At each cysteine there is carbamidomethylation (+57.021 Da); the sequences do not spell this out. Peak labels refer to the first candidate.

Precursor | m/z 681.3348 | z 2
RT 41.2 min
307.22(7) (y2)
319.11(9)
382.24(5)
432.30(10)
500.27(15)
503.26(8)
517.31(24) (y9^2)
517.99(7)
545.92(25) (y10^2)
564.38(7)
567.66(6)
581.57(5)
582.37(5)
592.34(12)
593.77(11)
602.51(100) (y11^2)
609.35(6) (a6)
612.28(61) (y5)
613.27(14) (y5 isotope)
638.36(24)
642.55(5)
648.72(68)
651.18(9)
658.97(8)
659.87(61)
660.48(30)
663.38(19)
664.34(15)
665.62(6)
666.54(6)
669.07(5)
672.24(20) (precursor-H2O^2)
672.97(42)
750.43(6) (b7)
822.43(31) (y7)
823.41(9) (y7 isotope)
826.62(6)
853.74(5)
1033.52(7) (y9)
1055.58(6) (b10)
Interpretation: (carb)-DLGPNPIPAHCK
Confidence: 0.80
Close rivals: none of these (0.20)

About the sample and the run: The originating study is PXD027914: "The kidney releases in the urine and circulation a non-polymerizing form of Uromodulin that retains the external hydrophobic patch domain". The sample was prepared from Homo sapiens. Sample details: method: Orbitrap Fusion Lumos, trypsin digest, CID. Proteins were cut into peptides with trypsin. Peptides were fragmented with CID. MS2 resolution: low (0.5 m/z tolerance).